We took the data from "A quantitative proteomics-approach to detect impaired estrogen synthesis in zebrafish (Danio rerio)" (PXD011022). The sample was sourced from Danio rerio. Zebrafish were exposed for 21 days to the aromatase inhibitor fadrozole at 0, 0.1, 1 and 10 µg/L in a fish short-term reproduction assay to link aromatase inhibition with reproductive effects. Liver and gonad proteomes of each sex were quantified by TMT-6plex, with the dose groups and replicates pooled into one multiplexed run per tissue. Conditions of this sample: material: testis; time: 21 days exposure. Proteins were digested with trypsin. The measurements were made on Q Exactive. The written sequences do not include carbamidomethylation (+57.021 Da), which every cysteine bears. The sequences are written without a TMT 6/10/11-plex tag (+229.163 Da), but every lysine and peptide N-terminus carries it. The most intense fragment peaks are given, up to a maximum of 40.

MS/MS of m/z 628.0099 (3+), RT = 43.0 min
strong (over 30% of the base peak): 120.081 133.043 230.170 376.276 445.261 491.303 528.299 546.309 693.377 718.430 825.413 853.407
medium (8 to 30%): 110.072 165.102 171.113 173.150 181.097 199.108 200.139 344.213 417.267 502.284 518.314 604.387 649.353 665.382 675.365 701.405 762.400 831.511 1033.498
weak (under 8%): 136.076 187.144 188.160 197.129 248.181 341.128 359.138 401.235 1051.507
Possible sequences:
- NTTFCPTINLDK | near certain
Mods: only the fixed ones | Formula: C77[13C]8H138N18[15N]2O25S | Monoisotopic mass: 1881.0072 Da | Precursor mass error: +0.4 ppm | Share of listed intensity explained: 88% | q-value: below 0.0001 | Organism: Danio rerio | Observed mass: 1881.008 Da
Assignments: 376.276: y1 | 491.303: y2 | 604.387: y3 | 718.430: y4 | 831.511: y5 | 344.213: b1 | 445.261: b2 | 546.309: b3 | 693.377: b4 | 853.407: b5 | 1051.507: b7 | 701.405: y4-NH3 | 528.299: b3-H2O | 675.365: b4-H2O | 1033.498: b7-H2O | 417.267: a2 | 518.314: a3 | 665.382: a4 | 825.413: a5 | 171.113: internal PT-CO | 181.097: internal PT-H2O | 199.108: internal PT | 341.128: internal CPT-H2O | 359.138: internal CPT | 120.081: Imm-F | 133.043: Imm-C(cam) | 230.170: whole tag